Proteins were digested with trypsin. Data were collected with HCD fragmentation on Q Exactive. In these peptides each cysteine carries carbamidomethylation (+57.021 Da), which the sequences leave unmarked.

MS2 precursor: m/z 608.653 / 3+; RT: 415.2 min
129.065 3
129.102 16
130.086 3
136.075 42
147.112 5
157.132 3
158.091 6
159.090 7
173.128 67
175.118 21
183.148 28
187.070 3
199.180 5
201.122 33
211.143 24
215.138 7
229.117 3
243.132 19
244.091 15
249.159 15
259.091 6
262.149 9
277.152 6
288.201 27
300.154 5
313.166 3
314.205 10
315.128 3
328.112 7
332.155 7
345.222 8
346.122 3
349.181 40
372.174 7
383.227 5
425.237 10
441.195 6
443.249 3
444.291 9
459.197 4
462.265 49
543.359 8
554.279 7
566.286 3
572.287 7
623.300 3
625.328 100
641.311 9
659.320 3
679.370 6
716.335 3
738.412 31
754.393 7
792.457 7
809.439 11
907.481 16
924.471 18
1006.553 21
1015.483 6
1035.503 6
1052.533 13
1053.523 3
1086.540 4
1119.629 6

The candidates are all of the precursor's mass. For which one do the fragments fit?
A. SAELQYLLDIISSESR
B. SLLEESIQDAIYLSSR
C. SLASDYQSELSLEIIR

Candidate B. Matched fragment ions of the b and y series: 2 for A, 16 for B and 3 for C.

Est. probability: 99%
Labelled peaks:
- y5, 625.328
- a2, 173.128
- y4, 462.265
- Imm-Y, 136.075
- y3, 349.181
- b2, 201.122
- y6, 738.412
- y1, 175.118
- int(LE), 243.132
- y8, 924.471
- int(QD), 244.091
- int(IY-CO), 249.159
- y9, 1052.533
- y7, 809.439
- b4-H2O, 425.237
- b3, 314.205
- b6-H2O, 641.311
- y2, 262.149
- b5, 572.287
- int(EES-H2O), 328.112
- y3-NH3, 332.155
- int(LE-CO), 215.138
- int(LEE), 372.174
- b5-H2O, 554.279
- b7-H2O, 754.393
- int(EE), 259.091
- y1-NH3, 158.091
- b9, 1015.483
- y9-NH3, 1035.503
- int(IY), 277.152
- int(DAI), 300.154
- b4, 443.249
- y5++, 313.166
- b6, 659.320
- int(EES), 346.122
- int(QDA), 315.128
- int(DA), 187.070